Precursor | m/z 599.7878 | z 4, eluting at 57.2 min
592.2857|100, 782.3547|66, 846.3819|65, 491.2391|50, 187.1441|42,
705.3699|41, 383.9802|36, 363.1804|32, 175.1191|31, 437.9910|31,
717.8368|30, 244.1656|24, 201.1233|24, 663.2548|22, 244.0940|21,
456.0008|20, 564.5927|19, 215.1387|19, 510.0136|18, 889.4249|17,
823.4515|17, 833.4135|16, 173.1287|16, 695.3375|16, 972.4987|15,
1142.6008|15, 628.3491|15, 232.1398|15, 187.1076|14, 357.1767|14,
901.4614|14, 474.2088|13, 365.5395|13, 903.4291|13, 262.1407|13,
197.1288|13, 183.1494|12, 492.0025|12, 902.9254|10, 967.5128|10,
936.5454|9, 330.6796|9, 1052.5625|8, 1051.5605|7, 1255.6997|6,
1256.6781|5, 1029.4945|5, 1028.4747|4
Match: RMEMDKTREWAEQLTQMGR [very high, 99%]
Modifications: none | Theoretical neutral mass: 2395.1195 Da | Backbone bonds with an ion: 9 of 18 | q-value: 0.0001 | Neutral mass: 2395.122 Da | Residues whose order the peaks leave open: R1-D5, K6-A11
Fragment annotation:
- 175.1191: y1
- 232.1398: y2
- 363.1804: y3
- 491.2391: y4
- 592.2857: y5
- 705.3699: y6
- 663.2548: b5
- 717.8368: b11(2+)
- 782.3547: b12(2+)
- 846.3819: b13(2+)
- 564.5927: b13(3+)
- 902.9254: b14(2+)
- 474.2088: y4-NH3
- 187.1441: internal LT-CO
- 197.1288: internal LT-H2O
- 215.1387: internal LT
- 903.4291: b14(2+) isotope

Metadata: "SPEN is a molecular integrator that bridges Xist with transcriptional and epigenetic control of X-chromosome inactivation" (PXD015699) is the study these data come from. The sample was taken from Mus musculus. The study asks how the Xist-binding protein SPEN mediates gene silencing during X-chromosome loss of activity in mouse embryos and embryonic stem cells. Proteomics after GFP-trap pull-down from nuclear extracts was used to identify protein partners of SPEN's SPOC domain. Sample details: material: nuclear extract; extract: GFP-trap immunoprecipitate. The protease here was trypsin. MS instrument: Q Exactive HF-X | fragmentation: HCD.